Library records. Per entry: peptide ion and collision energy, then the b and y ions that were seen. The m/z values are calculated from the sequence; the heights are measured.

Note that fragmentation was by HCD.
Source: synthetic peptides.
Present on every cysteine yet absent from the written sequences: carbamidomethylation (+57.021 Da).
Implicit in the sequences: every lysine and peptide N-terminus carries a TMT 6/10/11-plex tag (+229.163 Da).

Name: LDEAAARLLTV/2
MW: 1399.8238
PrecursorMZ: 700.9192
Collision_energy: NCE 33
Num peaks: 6
343.254 500 b(1)
458.281 999 b(2)
478.772 500 b(7)++
591.856 500 b(9)++
642.380 500 b(10)++
943.557 500 y(9)

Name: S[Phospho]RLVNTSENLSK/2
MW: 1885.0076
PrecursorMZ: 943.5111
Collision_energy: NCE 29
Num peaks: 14
376.276 999 y(1)
397.169 70 b(1)
463.308 689 y(2)
553.270 90 b(2)
576.392 300 y(3)
690.435 689 y(4)
745.430 649 y(11)++
765.422 70 b(4)
819.477 190 y(5)
906.509 260 y(6)
1007.557 200 y(7)
1121.600 290 y(8)
1220.668 100 y(9)
1333.752 220 y(10)

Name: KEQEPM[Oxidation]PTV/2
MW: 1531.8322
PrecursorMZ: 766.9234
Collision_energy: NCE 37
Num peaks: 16
219.134 210 y(2)
316.187 759 y(3)
463.222 30 y(4)
487.290 749 b(4)++
535.816 999 b(5)++
560.275 70 y(5)
587.428 120 b(1)
609.334 579 b(6)++
657.860 30 b(7)++
708.384 80 b(8)++
716.471 120 b(2)
844.529 160 b(3)
973.572 420 b(4)
1070.625 90 b(5)
1217.660 80 b(6)
1314.713 30 b(7)

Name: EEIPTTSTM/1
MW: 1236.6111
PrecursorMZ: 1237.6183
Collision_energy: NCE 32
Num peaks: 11
251.106 10 y(2)
359.213 110 b(1)
488.255 999 b(2)
601.339 739 b(3)
637.286 130 y(6)
698.392 60 b(4)
750.370 20 y(7)
799.440 100 b(5)
900.488 70 b(6)
987.520 60 b(7)
1088.567 30 b(8)

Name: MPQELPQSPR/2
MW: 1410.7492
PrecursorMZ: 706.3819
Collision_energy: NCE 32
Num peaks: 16
175.119 30 y(1)
272.172 60 y(2)
359.204 30 y(3)
361.211 779 b(1)
458.263 10 b(2)
526.280 110 y(9)++
584.315 160 y(5)
586.322 30 b(3)
697.399 240 y(6)
715.365 210 b(4)
826.442 70 y(7)
828.449 260 b(5)
954.500 40 y(8)
1051.553 999 y(9)
1053.560 50 b(7)
1140.592 50 b(8)

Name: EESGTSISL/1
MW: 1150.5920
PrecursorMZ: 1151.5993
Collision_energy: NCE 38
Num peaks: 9
219.134 60 y(2)
359.213 879 b(1)
488.255 959 b(2)
575.287 529 b(3)
632.309 619 b(4)
733.357 789 b(5)
820.389 999 b(6)
933.473 210 b(7)
1020.505 160 b(8)

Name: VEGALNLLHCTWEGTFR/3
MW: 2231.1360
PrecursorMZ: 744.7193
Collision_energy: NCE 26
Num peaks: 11
480.257 250 y(4)
588.851 749 b(9)++
597.261 999 y(9)++
668.866 500 b(10)++
813.467 749 b(6)
876.951 250 b(13)++
896.426 500 y(7)
926.551 500 b(7)
1039.635 999 b(8)
1056.457 999 y(8)
1193.516 749 y(9)